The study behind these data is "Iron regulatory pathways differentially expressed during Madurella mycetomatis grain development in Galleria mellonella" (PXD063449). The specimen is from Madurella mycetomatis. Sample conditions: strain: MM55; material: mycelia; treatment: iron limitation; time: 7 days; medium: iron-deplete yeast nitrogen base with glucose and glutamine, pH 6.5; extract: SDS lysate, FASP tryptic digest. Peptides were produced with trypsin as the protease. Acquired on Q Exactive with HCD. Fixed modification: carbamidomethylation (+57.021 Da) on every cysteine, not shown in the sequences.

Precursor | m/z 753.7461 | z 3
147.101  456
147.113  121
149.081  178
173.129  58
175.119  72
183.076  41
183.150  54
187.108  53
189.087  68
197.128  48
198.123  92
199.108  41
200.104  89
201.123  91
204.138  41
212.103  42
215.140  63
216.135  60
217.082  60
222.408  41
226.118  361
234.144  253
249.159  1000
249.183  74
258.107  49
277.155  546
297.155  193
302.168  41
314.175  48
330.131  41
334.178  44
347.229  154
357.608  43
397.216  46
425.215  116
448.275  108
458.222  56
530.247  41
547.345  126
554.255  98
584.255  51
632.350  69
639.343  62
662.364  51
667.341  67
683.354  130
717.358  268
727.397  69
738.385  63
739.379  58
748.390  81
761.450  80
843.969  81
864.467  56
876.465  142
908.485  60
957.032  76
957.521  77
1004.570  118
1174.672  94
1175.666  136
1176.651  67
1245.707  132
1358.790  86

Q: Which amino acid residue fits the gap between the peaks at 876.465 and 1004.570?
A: The spacing of 128.105 matches lysine (K), whose residue mass is 128.095.

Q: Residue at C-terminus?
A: Lysine, written K.

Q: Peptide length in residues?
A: Peptide length = 21 residues.

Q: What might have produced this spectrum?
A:
- YLAPQAQELAGLKDVDVTLSK (confidence 99%)

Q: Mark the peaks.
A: 147.113 is y1, 173.129 is int. VT-CO, 197.128 is int. TL-H2O, 198.123 is int. PQ-CO, 200.104 is int. QA, 201.123 is int. VT, 215.140 is int. TL, 216.135 is y2-H2O, 226.118 is int. PQ, 234.144 is y2, 249.159 is a2, 258.107 is int. QE, 277.155 is b2, 297.155 is int. APQ, 330.131 is int. DVD, 347.229 is y3, 425.215 is int. PQAQ, 448.275 is y4, 458.222 is int. KDVD, 547.345 is y5, 554.255 is int. PQAQE, 662.364 is y6, 667.341 is int. PQAQEL, 761.450 is y7, 843.969 is y16²⁺, 876.465 is y8, 1004.570 is y9, 1174.672 is y11, 1175.666 is y11 13C, 1245.707 is y12, 1358.790 is y13

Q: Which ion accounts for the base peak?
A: m/z 249.159 corresponds to a2, i.e. the first 2 residues (YL), charge 1+, minus CO.

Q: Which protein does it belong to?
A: Lon protease homolog, mitochondrial (PIM1, A0A175W1N7), residues 741 to 761.